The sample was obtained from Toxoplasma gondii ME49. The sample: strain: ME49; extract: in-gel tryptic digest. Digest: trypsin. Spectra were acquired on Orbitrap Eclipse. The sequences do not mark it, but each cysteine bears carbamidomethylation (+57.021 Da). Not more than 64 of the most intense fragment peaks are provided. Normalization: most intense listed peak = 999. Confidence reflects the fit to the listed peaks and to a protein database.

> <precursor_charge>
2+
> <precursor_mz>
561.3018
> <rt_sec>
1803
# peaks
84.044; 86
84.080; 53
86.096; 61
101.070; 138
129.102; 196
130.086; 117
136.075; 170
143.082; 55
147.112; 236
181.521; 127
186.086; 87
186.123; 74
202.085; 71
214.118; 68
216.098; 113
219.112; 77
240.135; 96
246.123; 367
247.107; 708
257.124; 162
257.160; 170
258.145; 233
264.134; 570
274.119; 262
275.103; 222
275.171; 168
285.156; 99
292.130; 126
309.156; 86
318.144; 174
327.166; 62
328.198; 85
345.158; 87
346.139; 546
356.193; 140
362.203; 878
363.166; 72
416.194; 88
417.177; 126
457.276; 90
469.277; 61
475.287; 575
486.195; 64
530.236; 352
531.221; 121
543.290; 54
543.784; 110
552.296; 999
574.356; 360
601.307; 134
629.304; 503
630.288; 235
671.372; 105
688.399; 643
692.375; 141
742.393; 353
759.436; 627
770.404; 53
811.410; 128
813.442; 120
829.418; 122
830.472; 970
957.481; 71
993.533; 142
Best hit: QYAANVLSQK (99%)
Mods: none
Elemental formula: C49H80N14O16
Calculated mass: 1120.5877 Da
Mass error: +1.2 ppm
Share of listed intensity explained: 82%
Bonds covered: 9 of 9
Taxon: Toxoplasma gondii
Marked peaks: 147.112 = y1, 275.171 = y2, 362.203 = y3, 475.287 = y4, 574.356 = y5, 688.399 = y6, 759.436 = y7, 830.472 = y8, 993.533 = y9, 292.130 = b2, 363.166 = b3, 129.102 = y1-H2O, 130.086 = y1-NH3, 257.160 = y2-H2O, 258.145 = y2-NH3, 457.276 = y4-H2O, 671.372 = y6-NH3, 813.442 = y8-NH3, 274.119 = b2-H2O, 275.103 = b2-NH3, 345.158 = b3-H2O, 346.139 = b3-NH3, 416.194 = b4-H2O, 417.177 = b4-NH3, 530.236 = b5-H2O, 531.221 = b5-NH3, 629.304 = b6-H2O, 630.288 = b6-NH3, 742.393 = b7-H2O, 829.418 = b8-H2O, 957.481 = b9-H2O, 101.070 = a1, 264.134 = a2, 552.296 = prec-H2O++, 143.082 = internal AA, 186.086 = internal AN, 186.123 = internal NV-CO, 214.118 = internal NV, 216.098 = internal SQ, 257.124 = internal AAN, 285.156 = internal ANV, 356.193 = internal AANV, 84.044 = immonium Q-NH3, 84.080 = immonium K-NH3, 86.096 = immonium L/I, 136.075 = immonium Y